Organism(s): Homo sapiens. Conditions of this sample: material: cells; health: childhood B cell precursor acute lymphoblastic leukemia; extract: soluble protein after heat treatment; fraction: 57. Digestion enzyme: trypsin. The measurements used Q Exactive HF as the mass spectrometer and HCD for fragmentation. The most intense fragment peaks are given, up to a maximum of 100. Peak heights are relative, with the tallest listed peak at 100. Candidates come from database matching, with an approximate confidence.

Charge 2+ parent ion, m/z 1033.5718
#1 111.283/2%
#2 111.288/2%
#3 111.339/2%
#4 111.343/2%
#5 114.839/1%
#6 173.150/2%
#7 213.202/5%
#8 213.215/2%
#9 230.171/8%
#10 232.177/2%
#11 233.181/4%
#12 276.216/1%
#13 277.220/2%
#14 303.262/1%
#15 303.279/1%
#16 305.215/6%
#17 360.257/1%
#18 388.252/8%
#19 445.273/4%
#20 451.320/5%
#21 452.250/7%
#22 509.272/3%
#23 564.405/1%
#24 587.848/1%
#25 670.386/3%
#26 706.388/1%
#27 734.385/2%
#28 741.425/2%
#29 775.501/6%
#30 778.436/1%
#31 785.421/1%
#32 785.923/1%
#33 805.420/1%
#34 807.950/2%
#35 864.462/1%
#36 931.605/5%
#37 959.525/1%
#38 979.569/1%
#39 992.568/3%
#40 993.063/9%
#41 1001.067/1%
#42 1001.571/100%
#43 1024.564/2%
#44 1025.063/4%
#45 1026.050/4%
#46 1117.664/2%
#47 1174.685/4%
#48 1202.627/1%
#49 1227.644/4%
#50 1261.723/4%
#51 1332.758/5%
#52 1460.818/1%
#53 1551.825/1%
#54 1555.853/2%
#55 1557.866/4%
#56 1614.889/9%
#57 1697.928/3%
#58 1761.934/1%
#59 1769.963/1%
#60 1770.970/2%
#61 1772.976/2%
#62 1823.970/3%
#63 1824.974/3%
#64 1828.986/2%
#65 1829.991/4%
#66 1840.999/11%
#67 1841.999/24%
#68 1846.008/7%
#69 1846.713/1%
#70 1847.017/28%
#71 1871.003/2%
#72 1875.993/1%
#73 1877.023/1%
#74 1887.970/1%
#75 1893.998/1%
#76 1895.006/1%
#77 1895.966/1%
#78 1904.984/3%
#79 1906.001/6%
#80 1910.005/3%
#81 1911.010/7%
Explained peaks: 1001.571 = precursor-CH4SO++, 1614.889 = y14, 452.250 = b1, 305.215 = whole tag, 775.501 = y4, 451.320 = y1, 931.605 = y5, 1332.758 = y10, 1557.866 = y13, 1261.723 = y9, 445.273 = b2-CH4SO, 1227.644 = b11-CH4SO, 1025.063 = precursor-NH3++, 1174.685 = y8, 670.386 = b5-CH4SO, 509.272 = b2, 734.385 = b5, 741.425 = b6-CH4SO, 807.950 = y14++, 1117.664 = y7, 1024.564 = precursor-H2O++, 1460.818 = y12, 564.405 = y2, 587.848 = y8++, 805.420 = b6, 706.388 = a5, 1551.825 = b14-CH4SO
Peptide candidates:
- [TMTpro]-M[Oxidation]GPGAASGGERPNLK[TMTpro] - confident
Modified residues: a TMTpro tag on the N-terminus, oxidation on M1 and a TMTpro tag on K15
Elemental formula: C75[13C]14H150N22[15N]4O27S
Intensity explained: 49%
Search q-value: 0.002
Observed mass: 2065.129 Da
Order not shown by the fragments: G4-A5, G9-E10, P12-N13